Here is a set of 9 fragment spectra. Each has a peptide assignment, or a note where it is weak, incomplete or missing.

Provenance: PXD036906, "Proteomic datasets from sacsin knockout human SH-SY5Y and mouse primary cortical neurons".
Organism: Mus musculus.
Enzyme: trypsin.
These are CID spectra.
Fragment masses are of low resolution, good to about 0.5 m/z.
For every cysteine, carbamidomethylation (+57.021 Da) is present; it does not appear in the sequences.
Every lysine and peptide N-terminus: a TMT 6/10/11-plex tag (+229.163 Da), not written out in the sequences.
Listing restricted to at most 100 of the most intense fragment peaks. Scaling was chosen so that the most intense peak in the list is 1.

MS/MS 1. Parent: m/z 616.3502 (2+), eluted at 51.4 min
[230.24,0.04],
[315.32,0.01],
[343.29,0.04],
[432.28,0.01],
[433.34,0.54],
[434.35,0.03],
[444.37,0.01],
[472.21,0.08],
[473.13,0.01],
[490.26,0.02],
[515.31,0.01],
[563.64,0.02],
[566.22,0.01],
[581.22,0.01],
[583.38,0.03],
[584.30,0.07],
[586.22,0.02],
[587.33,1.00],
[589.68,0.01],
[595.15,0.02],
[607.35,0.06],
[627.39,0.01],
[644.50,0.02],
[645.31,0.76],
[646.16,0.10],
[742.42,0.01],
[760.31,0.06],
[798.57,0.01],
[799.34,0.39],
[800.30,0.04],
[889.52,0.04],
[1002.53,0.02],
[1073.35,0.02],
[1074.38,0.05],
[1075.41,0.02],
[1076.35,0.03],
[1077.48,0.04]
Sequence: LEDPDGK
Match probability: 0.70
Other candidates: n/a
Peak assignments:
b1	343.29
y2	433.34
y2+i	434.35
b2	472.21
b2+i	473.13
b3	587.33
precursor-18(2+)	607.35
y4	645.31
y4+i	646.16
y5	760.31
b5	799.34
b5+i	800.30
y6	889.52

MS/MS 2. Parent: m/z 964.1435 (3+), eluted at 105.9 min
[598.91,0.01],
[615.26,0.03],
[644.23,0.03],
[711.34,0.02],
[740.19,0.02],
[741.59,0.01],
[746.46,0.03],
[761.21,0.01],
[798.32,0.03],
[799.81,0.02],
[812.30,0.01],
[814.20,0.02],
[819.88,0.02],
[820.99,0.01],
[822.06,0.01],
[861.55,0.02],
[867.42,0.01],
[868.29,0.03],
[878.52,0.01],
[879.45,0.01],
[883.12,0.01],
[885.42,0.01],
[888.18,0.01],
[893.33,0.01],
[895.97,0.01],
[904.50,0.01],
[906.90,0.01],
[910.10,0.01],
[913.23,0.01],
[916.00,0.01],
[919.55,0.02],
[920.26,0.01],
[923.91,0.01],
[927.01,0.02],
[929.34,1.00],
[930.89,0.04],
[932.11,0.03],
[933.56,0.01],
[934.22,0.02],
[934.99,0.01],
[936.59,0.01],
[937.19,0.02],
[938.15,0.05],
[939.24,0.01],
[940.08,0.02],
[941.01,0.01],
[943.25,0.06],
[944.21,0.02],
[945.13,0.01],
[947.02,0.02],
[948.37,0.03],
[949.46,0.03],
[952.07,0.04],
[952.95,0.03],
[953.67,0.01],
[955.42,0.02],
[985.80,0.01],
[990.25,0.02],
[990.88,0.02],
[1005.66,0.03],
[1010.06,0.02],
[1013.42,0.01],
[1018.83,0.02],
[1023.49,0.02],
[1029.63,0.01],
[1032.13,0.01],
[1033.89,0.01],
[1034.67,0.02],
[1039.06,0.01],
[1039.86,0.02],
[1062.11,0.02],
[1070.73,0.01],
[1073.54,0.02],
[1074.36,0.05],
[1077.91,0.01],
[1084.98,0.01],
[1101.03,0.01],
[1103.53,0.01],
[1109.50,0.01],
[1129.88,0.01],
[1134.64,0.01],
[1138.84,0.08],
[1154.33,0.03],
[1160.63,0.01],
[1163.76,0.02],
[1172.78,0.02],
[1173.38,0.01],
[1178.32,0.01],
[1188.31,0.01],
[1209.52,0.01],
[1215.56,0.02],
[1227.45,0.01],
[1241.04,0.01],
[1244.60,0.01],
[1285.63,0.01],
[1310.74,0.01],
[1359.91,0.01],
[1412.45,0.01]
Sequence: not identified

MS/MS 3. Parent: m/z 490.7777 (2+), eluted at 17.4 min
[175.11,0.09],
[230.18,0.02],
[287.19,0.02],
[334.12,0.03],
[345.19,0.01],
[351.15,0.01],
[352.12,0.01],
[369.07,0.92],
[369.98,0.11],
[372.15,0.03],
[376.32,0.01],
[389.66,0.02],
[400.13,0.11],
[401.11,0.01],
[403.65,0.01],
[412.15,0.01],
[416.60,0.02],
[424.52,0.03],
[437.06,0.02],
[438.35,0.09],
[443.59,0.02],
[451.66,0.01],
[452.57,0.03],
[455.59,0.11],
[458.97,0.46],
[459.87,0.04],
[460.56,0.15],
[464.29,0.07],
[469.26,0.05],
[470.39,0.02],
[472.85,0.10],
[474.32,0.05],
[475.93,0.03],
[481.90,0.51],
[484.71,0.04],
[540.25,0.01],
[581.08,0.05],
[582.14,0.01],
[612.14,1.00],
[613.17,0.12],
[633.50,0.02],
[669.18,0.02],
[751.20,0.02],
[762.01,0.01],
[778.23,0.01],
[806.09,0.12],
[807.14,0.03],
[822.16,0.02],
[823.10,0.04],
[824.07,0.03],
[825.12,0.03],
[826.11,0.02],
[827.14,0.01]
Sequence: GIPDGHR
Match probability: 0.80
Other candidates: n/a
Peak assignments:
y1	175.11
b1	287.19
y3	369.07
y3+i	369.98
a2	372.15
b2	400.13
b2+i	401.11
a3	469.26
precursor-18(2+)	481.90
y5	581.08
y5+i	582.14
b4	612.14
b4+i	613.17
b6	806.09
b6+i	807.14

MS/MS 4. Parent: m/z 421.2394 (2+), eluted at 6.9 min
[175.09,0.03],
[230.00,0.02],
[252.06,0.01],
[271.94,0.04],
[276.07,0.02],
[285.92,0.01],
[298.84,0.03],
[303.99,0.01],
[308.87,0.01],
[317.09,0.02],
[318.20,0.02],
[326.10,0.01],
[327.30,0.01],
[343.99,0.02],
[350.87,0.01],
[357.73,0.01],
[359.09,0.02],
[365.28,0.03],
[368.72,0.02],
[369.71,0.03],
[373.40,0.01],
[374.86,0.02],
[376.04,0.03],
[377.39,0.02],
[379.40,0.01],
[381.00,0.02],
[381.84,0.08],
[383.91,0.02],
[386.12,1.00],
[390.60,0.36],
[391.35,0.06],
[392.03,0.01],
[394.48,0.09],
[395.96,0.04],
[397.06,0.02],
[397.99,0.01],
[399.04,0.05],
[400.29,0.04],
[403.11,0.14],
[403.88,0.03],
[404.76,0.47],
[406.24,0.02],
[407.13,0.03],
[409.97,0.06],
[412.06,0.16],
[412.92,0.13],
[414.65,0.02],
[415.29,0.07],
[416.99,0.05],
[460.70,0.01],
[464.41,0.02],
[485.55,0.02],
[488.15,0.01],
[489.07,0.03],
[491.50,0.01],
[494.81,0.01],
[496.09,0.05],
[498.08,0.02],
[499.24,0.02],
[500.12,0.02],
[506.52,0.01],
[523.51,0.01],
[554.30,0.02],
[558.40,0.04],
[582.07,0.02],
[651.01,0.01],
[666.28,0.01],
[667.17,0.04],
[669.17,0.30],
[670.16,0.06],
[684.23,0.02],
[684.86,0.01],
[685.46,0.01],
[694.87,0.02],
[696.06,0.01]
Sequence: unidentified

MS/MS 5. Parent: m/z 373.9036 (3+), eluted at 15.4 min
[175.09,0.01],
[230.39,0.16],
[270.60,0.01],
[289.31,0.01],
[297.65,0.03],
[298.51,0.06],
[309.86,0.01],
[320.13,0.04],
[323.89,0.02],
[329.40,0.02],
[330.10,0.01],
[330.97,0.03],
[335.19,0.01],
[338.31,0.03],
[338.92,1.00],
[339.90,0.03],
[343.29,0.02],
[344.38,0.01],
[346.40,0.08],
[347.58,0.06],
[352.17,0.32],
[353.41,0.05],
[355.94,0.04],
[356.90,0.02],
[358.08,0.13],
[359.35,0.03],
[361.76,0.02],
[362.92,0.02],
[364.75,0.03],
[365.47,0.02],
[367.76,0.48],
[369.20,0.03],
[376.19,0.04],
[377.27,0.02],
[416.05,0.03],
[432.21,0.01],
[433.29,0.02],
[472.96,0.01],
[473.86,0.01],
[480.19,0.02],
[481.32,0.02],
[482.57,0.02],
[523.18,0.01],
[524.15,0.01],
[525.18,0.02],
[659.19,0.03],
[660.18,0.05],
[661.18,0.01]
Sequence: unknown

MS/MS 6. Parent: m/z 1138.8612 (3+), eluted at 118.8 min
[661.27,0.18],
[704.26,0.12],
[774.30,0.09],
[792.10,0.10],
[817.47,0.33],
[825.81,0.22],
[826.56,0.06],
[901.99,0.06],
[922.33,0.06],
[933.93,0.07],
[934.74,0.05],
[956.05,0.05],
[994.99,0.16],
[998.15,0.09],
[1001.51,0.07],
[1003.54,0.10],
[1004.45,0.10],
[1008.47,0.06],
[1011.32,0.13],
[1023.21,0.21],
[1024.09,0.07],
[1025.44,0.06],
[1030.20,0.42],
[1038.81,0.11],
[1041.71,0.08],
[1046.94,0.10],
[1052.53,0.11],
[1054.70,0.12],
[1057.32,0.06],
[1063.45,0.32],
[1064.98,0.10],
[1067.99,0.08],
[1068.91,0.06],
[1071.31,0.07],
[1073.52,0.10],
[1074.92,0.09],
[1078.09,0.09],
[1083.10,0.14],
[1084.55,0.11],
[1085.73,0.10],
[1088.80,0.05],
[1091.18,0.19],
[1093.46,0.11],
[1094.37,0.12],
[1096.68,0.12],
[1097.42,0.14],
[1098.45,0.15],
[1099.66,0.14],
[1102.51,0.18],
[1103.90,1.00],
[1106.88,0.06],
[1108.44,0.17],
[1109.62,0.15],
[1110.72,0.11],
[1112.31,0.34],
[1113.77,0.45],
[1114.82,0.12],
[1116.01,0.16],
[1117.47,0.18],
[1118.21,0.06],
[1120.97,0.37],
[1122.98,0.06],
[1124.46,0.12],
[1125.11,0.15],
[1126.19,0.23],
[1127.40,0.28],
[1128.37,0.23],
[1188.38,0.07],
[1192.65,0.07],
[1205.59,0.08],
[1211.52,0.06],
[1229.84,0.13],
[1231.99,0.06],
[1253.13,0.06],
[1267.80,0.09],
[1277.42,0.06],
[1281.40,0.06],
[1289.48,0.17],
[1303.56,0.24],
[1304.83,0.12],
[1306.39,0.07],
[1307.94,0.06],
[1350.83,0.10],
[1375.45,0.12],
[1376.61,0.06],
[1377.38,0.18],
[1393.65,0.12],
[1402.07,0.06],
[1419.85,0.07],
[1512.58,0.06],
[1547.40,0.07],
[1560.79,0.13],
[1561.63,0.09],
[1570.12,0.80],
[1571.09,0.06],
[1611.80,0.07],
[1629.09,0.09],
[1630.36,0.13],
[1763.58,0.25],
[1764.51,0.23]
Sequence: unidentified

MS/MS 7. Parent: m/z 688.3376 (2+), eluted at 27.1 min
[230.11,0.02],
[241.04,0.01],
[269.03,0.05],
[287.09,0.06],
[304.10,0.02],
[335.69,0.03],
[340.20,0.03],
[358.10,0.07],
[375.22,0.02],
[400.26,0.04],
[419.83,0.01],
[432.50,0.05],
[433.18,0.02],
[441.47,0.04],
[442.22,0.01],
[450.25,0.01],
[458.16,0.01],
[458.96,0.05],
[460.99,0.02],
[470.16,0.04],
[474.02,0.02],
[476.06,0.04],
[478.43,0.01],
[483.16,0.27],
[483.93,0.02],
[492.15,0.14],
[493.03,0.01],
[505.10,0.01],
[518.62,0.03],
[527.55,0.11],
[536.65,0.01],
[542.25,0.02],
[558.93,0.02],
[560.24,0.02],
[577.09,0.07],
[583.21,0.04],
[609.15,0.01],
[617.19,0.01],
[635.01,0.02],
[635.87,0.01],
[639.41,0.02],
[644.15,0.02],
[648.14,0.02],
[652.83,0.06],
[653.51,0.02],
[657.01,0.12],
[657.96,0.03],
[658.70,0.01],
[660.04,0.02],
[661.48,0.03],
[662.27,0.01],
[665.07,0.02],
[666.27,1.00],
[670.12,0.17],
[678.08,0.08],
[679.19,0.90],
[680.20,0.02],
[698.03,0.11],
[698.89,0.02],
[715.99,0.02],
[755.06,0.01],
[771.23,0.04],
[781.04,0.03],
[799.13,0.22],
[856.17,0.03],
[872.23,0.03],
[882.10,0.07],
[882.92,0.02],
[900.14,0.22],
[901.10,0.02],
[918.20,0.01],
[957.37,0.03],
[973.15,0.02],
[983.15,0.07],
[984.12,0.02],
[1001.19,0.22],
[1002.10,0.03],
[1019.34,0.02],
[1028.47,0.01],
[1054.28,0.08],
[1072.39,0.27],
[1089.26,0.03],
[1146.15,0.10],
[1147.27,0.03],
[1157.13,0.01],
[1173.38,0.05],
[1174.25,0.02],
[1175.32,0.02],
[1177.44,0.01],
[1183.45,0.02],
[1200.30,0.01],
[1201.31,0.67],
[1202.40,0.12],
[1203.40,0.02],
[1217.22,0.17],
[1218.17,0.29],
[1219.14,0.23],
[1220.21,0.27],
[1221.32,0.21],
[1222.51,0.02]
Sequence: not identified

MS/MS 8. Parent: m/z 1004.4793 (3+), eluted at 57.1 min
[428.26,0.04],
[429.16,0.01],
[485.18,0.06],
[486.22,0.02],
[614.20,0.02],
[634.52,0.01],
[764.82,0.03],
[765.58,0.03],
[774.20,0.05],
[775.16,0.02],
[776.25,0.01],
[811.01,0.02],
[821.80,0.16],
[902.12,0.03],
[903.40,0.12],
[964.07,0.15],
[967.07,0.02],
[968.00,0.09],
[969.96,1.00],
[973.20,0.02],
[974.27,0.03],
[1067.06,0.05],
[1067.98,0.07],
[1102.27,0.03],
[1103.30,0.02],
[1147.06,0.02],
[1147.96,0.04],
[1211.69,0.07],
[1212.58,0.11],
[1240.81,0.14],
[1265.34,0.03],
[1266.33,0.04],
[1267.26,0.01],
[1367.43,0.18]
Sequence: unidentified

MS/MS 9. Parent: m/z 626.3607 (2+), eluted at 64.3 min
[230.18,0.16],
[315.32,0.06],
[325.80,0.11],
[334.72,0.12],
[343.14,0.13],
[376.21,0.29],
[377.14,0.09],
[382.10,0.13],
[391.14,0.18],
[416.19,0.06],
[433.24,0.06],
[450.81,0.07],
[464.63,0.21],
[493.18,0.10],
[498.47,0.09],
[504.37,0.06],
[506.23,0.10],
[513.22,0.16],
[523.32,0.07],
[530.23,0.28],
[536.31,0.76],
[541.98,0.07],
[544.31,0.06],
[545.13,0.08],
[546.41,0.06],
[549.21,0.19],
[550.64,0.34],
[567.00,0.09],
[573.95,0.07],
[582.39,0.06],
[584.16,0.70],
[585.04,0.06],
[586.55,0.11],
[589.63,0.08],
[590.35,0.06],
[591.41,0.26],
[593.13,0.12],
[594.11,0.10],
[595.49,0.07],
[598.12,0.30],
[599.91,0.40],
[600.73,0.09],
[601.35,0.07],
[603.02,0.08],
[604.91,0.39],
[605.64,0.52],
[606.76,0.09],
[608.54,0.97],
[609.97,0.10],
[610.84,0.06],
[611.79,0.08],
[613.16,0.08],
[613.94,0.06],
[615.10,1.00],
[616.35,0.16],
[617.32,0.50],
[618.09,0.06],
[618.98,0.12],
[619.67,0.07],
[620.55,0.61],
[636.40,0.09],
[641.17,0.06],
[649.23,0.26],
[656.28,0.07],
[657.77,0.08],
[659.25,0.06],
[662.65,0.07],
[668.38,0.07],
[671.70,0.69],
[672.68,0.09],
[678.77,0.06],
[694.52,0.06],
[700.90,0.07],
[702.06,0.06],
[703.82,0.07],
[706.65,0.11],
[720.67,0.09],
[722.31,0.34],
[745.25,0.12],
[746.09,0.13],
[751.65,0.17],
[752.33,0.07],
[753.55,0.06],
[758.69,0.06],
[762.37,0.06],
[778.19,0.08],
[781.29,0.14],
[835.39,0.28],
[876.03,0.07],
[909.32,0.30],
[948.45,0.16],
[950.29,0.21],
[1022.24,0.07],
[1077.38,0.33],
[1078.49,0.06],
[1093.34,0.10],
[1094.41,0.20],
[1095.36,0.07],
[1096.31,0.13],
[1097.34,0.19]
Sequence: LYSELLER
Match probability: 0.90
Other candidates: n/a
Formula: C54[13C]4H95N12[15N]O17
Share of listed intensity explained: 17%
Cleavages seen: 7 of 7
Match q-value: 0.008
Order taken from the database: none
Peak assignments:
a1	315.32
b1	343.14
b2	506.23
y4-17	513.22
y4	530.23
b3	593.13
precursor-18(2+)	617.32
y5	659.25
b4	722.31
b5	835.39
y7	909.32
b6	948.45
b7	1077.38
b7+i	1078.49